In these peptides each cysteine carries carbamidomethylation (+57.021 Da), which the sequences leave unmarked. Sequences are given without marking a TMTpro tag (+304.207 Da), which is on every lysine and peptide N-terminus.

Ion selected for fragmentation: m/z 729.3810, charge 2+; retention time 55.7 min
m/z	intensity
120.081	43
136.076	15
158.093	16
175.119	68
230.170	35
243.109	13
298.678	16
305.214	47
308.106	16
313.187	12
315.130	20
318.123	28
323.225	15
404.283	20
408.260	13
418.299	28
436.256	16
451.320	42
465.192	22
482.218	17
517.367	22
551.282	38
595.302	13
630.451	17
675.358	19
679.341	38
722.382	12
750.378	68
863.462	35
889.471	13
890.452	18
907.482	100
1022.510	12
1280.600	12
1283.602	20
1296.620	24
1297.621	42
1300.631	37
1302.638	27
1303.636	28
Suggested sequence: MDQAIIFCR
Confidence: 99%
PTMs: only the fixed ones; Elemental formula: C57[13C]7H105N15[15N]2O17S2; Theoretical neutral mass: 1456.7491 Da; Error: -1.2 ppm; Intensity explained: 59%; Cleavages seen: 7 of 8; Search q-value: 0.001; Protein: ATP-dependent RNA helicase DDX1 (Ddx1, Q641Y8); Location: 506-514; Taxon: Rattus norvegicus
Peak annotations: [(120.081, "immonium F"), (158.093, "y1-NH3"), (175.119, "y1"), (305.214, "whole tag"), (308.106, "int FC"), (313.187, "int QAI"), (315.130, "int DQA"), (318.123, "y2-NH3"), (408.260, "a1"), (436.256, "b1"), (465.192, "y3-NH3"), (482.218, "y3"), (551.282, "b2"), (595.302, "y4"), (679.341, "b3"), (722.382, "a4"), (750.378, "b4"), (863.462, "b5"), (890.452, "y7-NH3"), (907.482, "y7"), (1022.510, "y8")]

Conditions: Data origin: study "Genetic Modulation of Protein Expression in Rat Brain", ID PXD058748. Material from Rattus norvegicus was analysed. Recorded for this sample: material: whole brain. Digestion of the proteins employed trypsin. The peptide ions were fragmented by HCD; the mass spectrometer was Orbitrap Fusion.